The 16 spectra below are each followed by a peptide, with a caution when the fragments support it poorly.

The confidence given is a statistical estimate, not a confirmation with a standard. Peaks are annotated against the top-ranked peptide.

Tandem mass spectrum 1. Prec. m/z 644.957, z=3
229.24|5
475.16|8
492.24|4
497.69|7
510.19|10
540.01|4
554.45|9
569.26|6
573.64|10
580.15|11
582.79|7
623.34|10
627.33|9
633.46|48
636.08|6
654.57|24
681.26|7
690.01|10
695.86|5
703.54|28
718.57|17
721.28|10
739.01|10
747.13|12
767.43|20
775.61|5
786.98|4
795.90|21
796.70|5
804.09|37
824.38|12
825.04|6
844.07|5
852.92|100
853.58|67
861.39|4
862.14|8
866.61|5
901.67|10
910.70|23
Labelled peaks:
* 703.54 = y11++
* 767.43 = y13++ +GA
* 824.38 = y15++ +GG
* 852.92 = y16++ +G
* 569.26 = y16+++
* 910.70 = y17++ +D
* 582.79 = b12++
* 497.69 = y8-H3PO4++
* 554.45 = y9-H3PO4++
* 654.57 = y11-H3PO4++
* 690.01 = y12-H3PO4++
* 718.57 = y13-H3PO4++
* 747.13 = y14-H3PO4++
* 786.98 = y14-H2O++
* 775.61 = y15-H3PO4++
* 804.09 = y16-H3PO4++
* 861.39 = y17-H3PO4++
* 510.19 = b7-H2O
* 623.34 = b8-H2O or y5-NH3
* 739.01 = y12++ or b15-H3PO4++
Proposed sequence: LDGGGGALSLS[+79.9663]RENS[+79.9663]LAR - moderate, 70% / LDGGGGALS[+79.9663]LSRENS[+79.9663]LAR - very weak, 20% / LDGGGGALS[+79.9663]LS[+79.9663]RENSLAR - very weak, 5%
Neutral mass: 1931.849 Da

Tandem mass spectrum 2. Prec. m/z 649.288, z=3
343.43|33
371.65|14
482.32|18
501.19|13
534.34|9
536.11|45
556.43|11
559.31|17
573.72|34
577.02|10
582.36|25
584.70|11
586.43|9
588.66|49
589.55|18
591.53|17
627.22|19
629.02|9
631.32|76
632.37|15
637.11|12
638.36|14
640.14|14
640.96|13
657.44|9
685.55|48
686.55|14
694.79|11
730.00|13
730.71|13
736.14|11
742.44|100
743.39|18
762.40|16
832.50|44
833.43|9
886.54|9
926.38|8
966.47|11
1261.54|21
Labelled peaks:
* 501.19 = y4
* 588.66 = y5 +S
* 685.55 = y6 +P
* 343.43 = y6++
* 742.44 = y7 +G
* 573.72 = y11++
* 694.79 = y15++
* 730.71 = y16++ +A
* 1261.54 = b14
* 631.32 = b14++
* 886.54 = b19++
* 629.02 = y13-H2O++
* 657.44 = y14-H2O++
* 582.36 = b14-H3PO4++
* 589.55 = y5 M+1
* 686.55 = y6 M+1
Proposed sequence: ATS[+79.9663]M[+15.9949]AGGAGSM[+15.9949]GLGPSVNLR - weak, 50% / AT[+79.9663]SM[+15.9949]AGGAGSM[+15.9949]GLGPSVNLR - very weak, 35%
Neutral mass: 1944.842 Da

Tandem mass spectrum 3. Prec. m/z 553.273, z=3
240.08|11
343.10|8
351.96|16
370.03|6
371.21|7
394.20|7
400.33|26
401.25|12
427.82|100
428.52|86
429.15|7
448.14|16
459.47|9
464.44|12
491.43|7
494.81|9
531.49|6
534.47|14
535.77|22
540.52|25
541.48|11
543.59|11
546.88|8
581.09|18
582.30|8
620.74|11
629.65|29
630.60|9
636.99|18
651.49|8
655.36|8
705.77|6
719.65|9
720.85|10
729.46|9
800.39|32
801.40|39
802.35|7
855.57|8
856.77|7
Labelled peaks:
* 343.10 = y3 +APR
* 400.33 = y4 +G
* 729.46 = y15++
* 629.65 = b13++
* 459.47 = b10-H3PO4++
* 494.81 = b11-H3PO4++
* 581.09 = b13-H3PO4++
* 620.74 = b13-H2O++
* 428.52 = y10++ or b8-H2O++
Proposed sequence: SLS[+79.9663]PSLHAAAATAGAPR - weak, 60% / SLSPS[+79.9663]LHAAAATAGAPR - very weak, 25% / something else - very weak, 15%
Neutral mass: 1656.797 Da

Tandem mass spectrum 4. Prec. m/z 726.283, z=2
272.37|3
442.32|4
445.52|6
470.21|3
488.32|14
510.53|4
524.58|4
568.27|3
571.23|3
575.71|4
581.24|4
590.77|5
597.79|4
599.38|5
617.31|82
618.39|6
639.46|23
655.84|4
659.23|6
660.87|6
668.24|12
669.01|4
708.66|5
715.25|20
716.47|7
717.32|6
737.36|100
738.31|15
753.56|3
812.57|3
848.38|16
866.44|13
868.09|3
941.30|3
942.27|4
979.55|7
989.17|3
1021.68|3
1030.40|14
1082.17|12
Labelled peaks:
* 272.37 = y2 +PR
* 737.36 = y6
* 866.44 = y7 +E
* 979.55 = y8 +L
* 715.25 = b6
* 812.57 = b7 +P
* 639.46 = y6-H3PO4
* 848.38 = y7-H2O
* 488.32 = b5-H3PO4
* 568.27 = b5-H2O
* 617.31 = b6-H3PO4
* 618.39 = b6-H3PO4 M+1
* 738.31 = y6 M+1
Proposed sequence: AS[+79.9663]FSLEPSNS[+79.9663]PR - weak, 45% / ASFS[+79.9663]LEPSNS[+79.9663]PR - very weak, 30% / AS[+79.9663]FSLEPS[+79.9663]NSPR - very weak, 10% / ASFS[+79.9663]LEPS[+79.9663]NSPR - very weak, 5%
Neutral mass: 1450.551 Da

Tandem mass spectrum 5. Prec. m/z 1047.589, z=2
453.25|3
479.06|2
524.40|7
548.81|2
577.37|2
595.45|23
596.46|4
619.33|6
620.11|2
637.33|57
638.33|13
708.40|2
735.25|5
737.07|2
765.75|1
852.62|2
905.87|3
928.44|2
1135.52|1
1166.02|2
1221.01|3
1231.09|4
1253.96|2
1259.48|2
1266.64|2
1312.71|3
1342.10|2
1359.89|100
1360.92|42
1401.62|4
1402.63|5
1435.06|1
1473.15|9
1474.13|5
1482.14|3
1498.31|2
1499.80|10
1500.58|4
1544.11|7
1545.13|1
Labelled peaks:
* 595.45 = y5
* 708.40 = y6 +L
* 852.62 = y8 +SG
* 1166.02 = y11 +SLL
* 1359.89 = y13 +PP
* 1473.15 = y14 +L
* 737.07 = y14++
* 1544.11 = y15 +A
* 735.25 = b8
* 1499.80 = b16
* 453.25 = b6-H3PO4
* 524.40 = b7-H3PO4
* 637.33 = b8-H3PO4
* 1312.71 = b14-NH3
* 1401.62 = b16-H3PO4
* 596.46 = y5 M+1
* 638.33 = b8-H3PO4 M+1
* 1360.92 = y13 M+1
* 1474.13 = y14 M+1
* 1545.13 = y15 M+1
Proposed sequence: AAS[+79.9663]GALALPPSLLSGLPPILR - strong, 90%
PTMs: phosphorylation on S3 | Share of listed intensity explained: 86% | Cleavages seen: 7 of 20 | Neutral mass: 2093.163 Da | Residues the ladder does not order: A1-L6, S11-L13, S14-G15, P17-R21

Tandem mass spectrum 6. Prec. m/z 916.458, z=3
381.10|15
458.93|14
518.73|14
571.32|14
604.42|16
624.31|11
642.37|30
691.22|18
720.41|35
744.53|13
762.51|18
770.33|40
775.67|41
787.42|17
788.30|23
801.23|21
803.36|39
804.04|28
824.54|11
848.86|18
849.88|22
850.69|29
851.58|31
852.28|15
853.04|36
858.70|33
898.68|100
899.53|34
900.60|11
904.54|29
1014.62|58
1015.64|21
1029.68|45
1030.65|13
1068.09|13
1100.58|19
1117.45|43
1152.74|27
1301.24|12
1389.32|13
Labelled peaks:
* 604.42 = y5
* 762.51 = y7 +AS
* 458.93 = y9++ +PG
* 1029.68 = y10 +L
* 1100.58 = y11 +A
* 1117.45 = y22++
* 1152.74 = y23++ +A
* 1014.62 = b11
* 824.54 = b17++
* 1301.24 = b27++
* 744.53 = y7-H2O
* 770.33 = y16-H3PO4++
* 1068.09 = y22-H3PO4++
* 775.67 = b17-H3PO4++
* 691.22 = y6 or y20-H2O+++
* 1015.64 = b11 M+1
* 1030.65 = y10 M+1
Proposed sequence: VSSAVAGSNLKPS[+79.9663]PSGQALPGASSLEQK - moderate, 70% / VSSAVAGSNLKPSPS[+79.9663]GQALPGASSLEQK - very weak, 20%
Neutral mass: 2746.352 Da

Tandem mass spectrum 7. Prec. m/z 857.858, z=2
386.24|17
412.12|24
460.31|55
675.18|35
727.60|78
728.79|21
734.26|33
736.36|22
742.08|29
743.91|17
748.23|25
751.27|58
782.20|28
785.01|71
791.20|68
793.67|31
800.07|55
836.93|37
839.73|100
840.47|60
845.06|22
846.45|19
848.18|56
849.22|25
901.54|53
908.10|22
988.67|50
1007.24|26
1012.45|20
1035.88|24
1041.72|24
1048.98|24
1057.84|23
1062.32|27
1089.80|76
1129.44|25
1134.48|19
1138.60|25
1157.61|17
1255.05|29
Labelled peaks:
* 460.31 = y4
* 727.60 = y7 +PAV
* 901.54 = y9 +SS
* 988.67 = y10 +S
* 1089.80 = y11 +T
* 1138.60 = b11-H2O
* 1157.61 = b12-H3PO4
* 728.79 = y7 M+1
Proposed sequence: S[+79.9663]S[+79.9663]GSFTSSSPAVTAIR - very weak, 35% / S[+79.9663]SGS[+79.9663]FTSSSPAVTAIR - very weak, 25% / SS[+79.9663]GS[+79.9663]FTSSSPAVTAIR - very weak, 20% / something else - very weak, 20%
Neutral mass: 1713.701 Da

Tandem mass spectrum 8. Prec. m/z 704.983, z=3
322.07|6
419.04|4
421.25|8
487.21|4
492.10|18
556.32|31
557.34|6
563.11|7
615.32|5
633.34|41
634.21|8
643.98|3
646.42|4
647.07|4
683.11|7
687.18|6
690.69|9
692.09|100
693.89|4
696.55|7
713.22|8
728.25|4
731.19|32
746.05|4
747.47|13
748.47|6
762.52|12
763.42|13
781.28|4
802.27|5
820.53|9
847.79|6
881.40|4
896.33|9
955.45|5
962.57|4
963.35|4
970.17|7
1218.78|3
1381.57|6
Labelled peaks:
* 322.07 = y2 +M[+15.9949]R
* 421.25 = y3 +V
* 492.10 = y4 +A
* 563.11 = y5 +A
* 896.33 = y8 +YLG
* 692.09 = y12++
* 731.19 = b6
* 690.69 = b11++
* 747.47 = b12++ +L
* 970.17 = b17++
* 633.34 = b6-H3PO4
* 713.22 = b6-H2O
* 762.52 = b14-H3PO4++
* 802.27 = b14-H2O++
* 634.21 = b6-H3PO4 M+1
Proposed sequence: TGS[+79.9663]YELPPYEYLGAAVM[+15.9949]R - weak, 60% / T[+79.9663]GSYELPPYEYLGAAVM[+15.9949]R - very weak, 30% / something else - very weak, 10%
Neutral mass: 2111.927 Da

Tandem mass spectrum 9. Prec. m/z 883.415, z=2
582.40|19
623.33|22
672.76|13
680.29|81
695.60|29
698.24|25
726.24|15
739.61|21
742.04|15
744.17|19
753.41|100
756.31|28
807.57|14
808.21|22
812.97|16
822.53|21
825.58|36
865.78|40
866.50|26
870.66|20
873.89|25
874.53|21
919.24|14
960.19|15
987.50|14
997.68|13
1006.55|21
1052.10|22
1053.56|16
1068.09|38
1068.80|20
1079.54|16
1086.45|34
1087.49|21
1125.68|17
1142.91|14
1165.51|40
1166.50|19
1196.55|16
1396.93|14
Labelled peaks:
* 623.33 = y5
* 680.29 = y6 +G
* 866.50 = y8 +SV
* 1165.51 = y11 +IDA
* 753.41 = y15++
* 987.50 = b10
* 1086.45 = b11 +V
* 582.40 = y6-H3PO4
* 1125.68 = b12-H2O
* 874.53 = precursor-H2O++
* 1087.49 = b11 M+1
Proposed sequence: M[+15.9949]LPSGVIDASVGPSS[+79.9663]PR - moderate, 80% / M[+15.9949]LPSGVIDASVGPS[+79.9663]SPR - very weak, 15%
Neutral mass: 1764.815 Da

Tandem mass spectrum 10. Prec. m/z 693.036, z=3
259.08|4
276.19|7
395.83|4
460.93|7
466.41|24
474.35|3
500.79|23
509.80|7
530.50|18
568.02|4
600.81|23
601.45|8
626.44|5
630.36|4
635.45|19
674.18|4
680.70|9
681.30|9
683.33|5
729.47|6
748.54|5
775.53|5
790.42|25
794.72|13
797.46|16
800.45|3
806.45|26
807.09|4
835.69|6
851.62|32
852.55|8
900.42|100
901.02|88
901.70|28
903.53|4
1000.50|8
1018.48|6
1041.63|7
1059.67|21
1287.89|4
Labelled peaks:
* 466.41 = y4
* 790.42 = y8
* 395.83 = y8++
* 1059.67 = y11 +PTA
* 530.50 = y11++
* 775.53 = b7
* 1018.48 = b10 +ATA
* 1287.89 = b13 +PTA
* 1041.63 = y11-H2O
* 748.54 = b8-H3PO4
* 1000.50 = b10-H2O
* 460.93 = b10-H3PO4++
* 500.79 = b10-H2O++
* 635.45 = b13-H2O++
* 797.46 = b17-H2O++
* 806.45 = b17++ or b18-H3PO4++
Proposed sequence: RPS[+79.9663]ALGLATAPTAPGGLPPPR - strong, 85% / something else - very weak, 15%
PTMs: phosphorylation on S3 | Share of listed intensity explained: 36% | Cleavages seen: 4 of 20 | Neutral mass: 2076.086 Da | Residues the ladder does not order: R1-L7, A8-A10, P11-A13, P14-L17, P18-R21

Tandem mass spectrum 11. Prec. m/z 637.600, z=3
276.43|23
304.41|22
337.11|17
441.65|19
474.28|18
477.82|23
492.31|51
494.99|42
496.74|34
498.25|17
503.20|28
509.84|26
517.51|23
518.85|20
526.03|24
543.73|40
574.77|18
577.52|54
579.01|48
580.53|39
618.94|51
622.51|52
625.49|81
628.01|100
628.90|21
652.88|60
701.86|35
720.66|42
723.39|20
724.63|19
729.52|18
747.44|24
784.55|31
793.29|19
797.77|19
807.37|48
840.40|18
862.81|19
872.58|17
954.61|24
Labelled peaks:
* 276.43 = y2 +TR
* 492.31 = y4 +TD
* 304.41 = y5++ +D
* 720.66 = y6 +I
* 807.37 = y7 +S
* 954.61 = y8 +M[+15.9949]
* 477.82 = y8++
* 652.88 = b12++
Proposed sequence: TS[+79.9663]INGGM[+15.9949]SLM[+15.9949]SIDTDTR - weak, 50% / T[+79.9663]SINGGM[+15.9949]SLM[+15.9949]SIDTDTR - very weak, 25% / TSINGGM[+15.9949]S[+79.9663]LM[+15.9949]SIDTDTR - very weak, 10%
Neutral mass: 1909.778 Da

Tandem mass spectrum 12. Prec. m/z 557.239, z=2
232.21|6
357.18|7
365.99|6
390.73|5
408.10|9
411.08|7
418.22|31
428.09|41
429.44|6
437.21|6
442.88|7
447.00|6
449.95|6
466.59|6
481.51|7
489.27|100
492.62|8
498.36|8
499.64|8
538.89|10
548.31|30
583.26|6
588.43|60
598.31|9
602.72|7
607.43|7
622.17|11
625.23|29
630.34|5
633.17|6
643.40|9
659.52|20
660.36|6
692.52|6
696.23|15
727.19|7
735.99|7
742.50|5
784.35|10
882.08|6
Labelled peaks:
* 232.21 = y2 +GR
* 418.22 = y3 +W
* 489.27 = y4 +A
* 588.43 = y5 +V
* 659.52 = y6 +A
* 625.23 = b6
* 696.23 = b7 +A
* 357.18 = b4-H3PO4
* 437.21 = b4-H2O
* 428.09 = b5-H3PO4
* 598.31 = b7-H3PO4
* 784.35 = b8-H3PO4
* 548.31 = precursor-H2O++
* 660.36 = y6 M+1
Proposed sequence: SDT[+79.9663]AAVAWGR - weak, 55% / S[+79.9663]DTAAVAWGR - weak, 45%
Neutral mass: 1112.463 Da

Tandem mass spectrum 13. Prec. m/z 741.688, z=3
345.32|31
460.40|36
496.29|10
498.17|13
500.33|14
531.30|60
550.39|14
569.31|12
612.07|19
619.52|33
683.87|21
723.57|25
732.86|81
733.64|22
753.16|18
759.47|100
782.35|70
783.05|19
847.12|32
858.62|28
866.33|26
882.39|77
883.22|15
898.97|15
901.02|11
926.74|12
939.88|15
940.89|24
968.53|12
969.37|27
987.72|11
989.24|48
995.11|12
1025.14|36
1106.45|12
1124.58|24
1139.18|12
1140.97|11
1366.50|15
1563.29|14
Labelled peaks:
* 345.32 = y3 +VAR
* 460.40 = y4 +D
* 531.30 = y5 +A
* 759.47 = y7 +VE
* 858.62 = y8 +V
* 550.39 = y10++ +LQ
* 496.29 = b4
* 753.16 = b6 +QE
* 866.33 = b7 +L
* 1124.58 = b9 +EE
* 619.52 = b10++ +L
* 732.86 = b12++ +QV
* 782.35 = b13++ +V
* 847.12 = b14++ +E
* 882.39 = b15++ +A
* 939.88 = b16++ +D
* 989.24 = b17++ +V
* 1025.14 = b18++ +A
* 1106.45 = b9-H2O
* 940.89 = b17-H3PO4++
Proposed sequence: SS[+79.9663]LQQELEELQVVEADVAR - moderate, 70% / S[+79.9663]SLQQELEELQVVEADVAR - very weak, 30%
Neutral mass: 2222.042 Da

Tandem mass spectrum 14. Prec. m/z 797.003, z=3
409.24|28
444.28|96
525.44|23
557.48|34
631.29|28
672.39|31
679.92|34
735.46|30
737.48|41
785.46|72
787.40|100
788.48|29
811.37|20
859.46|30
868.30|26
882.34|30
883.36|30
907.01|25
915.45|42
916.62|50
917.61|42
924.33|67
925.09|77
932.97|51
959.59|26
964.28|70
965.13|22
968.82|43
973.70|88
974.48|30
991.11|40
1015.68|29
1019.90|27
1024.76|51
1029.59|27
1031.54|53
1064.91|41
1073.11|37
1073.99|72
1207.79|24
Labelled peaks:
* 444.28 = y4
* 557.48 = y5 +L
* 672.39 = y6 +D
* 787.40 = y7 +D
* 916.62 = y8 +E
* 1031.54 = y9 +D
* 882.34 = y15++
* 932.97 = y16++ +T
* 968.82 = y17++ +A
* 525.44 = b5
* 679.92 = b12++
* 737.48 = b13++ +D
* 859.46 = b15++ +ED
* 973.70 = b17++ +DL
* 959.59 = y17-H2O++
* 868.30 = b16-H3PO4++
* 1029.59 = b19-H3PO4++
* 1073.11 = b20-H3PO4++
* 1024.76 = y18++ or y19-H3PO4++
* 788.48 = y7 M+1
Proposed sequence: DKPLATYS[+79.9663]DDGDDEDDLPLSK - weak, 60% / DKPLATY[+79.9663]SDDGDDEDDLPLSK - very weak, 25% / DKPLAT[+79.9663]YSDDGDDEDDLPLSK - very weak, 10%
Neutral mass: 2387.987 Da

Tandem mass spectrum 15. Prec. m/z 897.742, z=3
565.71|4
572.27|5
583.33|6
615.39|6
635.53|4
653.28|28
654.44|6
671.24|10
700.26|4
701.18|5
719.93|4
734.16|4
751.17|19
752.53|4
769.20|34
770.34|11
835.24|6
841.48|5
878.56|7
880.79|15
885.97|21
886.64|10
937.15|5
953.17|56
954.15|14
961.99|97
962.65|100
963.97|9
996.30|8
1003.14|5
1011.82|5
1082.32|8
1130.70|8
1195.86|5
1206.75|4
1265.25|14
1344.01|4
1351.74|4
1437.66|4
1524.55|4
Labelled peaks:
* 700.26 = y7
* 1437.66 = y16
* 961.99 = y21++
* 769.20 = b7
* 937.15 = b9 +PA
* 1265.25 = b26++
* 953.17 = y21-H2O++
* 653.28 = b6-NH3
* 671.24 = b7-H3PO4
* 751.17 = b7-H2O
* 654.44 = b6-NH3 M+1
* 770.34 = b7 M+1
Proposed sequence: ATSS[+79.9663]QDVPASDDGPGGSPTALKPALQGS - very weak, 35% / ATS[+79.9663]SQDVPASDDGPGGSPTALKPALQGS - very weak, 35% / AT[+79.9663]SSQDVPASDDGPGGSPTALKPALQGS - very weak, 20%
Neutral mass: 2690.204 Da

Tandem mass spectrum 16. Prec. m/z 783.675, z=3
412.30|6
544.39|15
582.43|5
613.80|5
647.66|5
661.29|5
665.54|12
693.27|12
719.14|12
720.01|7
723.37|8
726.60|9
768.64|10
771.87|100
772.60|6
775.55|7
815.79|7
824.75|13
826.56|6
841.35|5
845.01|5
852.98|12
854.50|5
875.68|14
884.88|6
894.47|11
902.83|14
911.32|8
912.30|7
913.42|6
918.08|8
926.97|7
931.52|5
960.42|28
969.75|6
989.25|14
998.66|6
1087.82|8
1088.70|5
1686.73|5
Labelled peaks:
* 544.39 = y6
* 826.56 = y8 +TT[+79.9663]
* 719.14 = y15++
* 969.75 = y21++
* 412.30 = b5
* 582.43 = b7 +GL
* 875.68 = y19-H2O++
* 665.54 = b8-H2O
* 854.50 = b20-H3PO4++
* 902.83 = b21-H3PO4++
* 931.52 = b22-H3PO4++
* 894.47 = b20-H2O++ or b11-H2O
* 960.42 = b23-H3PO4++ or y21-H2O++
Proposed sequence: GVAALGLTSAAS[+79.9663]GGSEGGTT[+79.9663]PGGGTR - very weak, 15% / GVAALGLTSAASGGS[+79.9663]EGGTT[+79.9663]PGGGTR - very weak, 15% / GVAALGLTSAAS[+79.9663]GGS[+79.9663]EGGTTPGGGTR - very weak, 10% / GVAALGLTSAAS[+79.9663]GGSEGGT[+79.9663]TPGGGTR - very weak, 5% / something else - weak, 55%
Neutral mass: 2348.003 Da

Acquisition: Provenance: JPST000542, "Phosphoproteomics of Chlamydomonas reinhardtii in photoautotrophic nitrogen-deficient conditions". The proteins were cleaved with trypsin. Which instrument? LTQ Orbitrap. Expect fragment mass errors of up to 0.5 m/z.